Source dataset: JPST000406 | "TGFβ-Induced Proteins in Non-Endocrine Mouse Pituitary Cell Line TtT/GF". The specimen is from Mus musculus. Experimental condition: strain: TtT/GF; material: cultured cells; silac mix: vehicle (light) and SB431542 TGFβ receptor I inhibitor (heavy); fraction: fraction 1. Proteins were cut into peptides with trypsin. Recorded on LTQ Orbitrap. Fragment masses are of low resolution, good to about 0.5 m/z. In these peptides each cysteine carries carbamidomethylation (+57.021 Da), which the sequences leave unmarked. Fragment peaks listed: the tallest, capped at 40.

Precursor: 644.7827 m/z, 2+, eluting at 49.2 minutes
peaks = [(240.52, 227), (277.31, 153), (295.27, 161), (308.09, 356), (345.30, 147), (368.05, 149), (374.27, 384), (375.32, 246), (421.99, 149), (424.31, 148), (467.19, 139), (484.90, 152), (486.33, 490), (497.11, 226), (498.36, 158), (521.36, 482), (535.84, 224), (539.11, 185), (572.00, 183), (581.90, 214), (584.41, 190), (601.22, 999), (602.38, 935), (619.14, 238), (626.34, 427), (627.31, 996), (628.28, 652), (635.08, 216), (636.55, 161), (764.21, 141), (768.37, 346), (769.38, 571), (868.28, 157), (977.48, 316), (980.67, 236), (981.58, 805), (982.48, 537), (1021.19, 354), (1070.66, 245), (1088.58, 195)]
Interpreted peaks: 768.37 -> y6, 981.58 -> y8, 308.09 -> b2, 421.99 -> b3, 521.36 -> b4, 277.31 -> y2-NH3, 619.14 -> b5-NH3, 977.48 -> b8-H2O, 982.48 -> y8 M+1
ID: FCNVDDDELR(+6.02)
Match confidence: 0.40
Alternatives: nothing close
Neutral mass: 1287.551 Da